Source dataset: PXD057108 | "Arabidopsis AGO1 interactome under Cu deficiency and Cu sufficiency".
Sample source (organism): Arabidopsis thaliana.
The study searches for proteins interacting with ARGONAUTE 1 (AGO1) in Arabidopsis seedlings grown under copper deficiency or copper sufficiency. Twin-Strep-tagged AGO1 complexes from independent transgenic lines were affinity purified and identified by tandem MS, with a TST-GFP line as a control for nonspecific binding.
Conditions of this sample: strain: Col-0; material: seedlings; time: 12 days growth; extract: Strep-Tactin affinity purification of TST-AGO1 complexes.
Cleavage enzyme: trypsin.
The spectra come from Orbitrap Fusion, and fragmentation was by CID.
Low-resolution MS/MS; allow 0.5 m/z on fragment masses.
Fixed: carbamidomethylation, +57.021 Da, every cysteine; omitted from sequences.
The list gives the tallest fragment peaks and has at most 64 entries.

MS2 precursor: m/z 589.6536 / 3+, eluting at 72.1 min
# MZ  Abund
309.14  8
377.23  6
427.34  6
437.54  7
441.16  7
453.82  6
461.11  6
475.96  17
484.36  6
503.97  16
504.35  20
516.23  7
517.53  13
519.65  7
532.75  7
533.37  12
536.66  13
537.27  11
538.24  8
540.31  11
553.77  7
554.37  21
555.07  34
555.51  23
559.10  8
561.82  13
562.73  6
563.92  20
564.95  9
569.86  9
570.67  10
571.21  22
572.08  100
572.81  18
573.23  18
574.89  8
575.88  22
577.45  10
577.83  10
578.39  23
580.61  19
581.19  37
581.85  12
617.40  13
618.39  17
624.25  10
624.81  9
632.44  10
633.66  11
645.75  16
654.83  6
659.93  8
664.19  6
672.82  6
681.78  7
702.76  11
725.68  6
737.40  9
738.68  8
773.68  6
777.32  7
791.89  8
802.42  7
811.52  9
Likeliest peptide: LAYLYLANDILQNSR
Assignment confidence: 0.90
Modifications: none
Formula: C80H127N21O24
Intensity explained: 23%
Backbone bonds with an ion: 5 of 14
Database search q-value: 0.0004
Residues the ladder does not order: L1-A2, Y3-Y5, A7-I10, Q12-R15
Fragment assignments: 504.35 [y4+], 572.08 [y10++], 575.88 [b10++], 617.40 [y5+], 624.25 [b5+], 632.44 [b11++], 737.40 [b6+], 791.89 [y13++]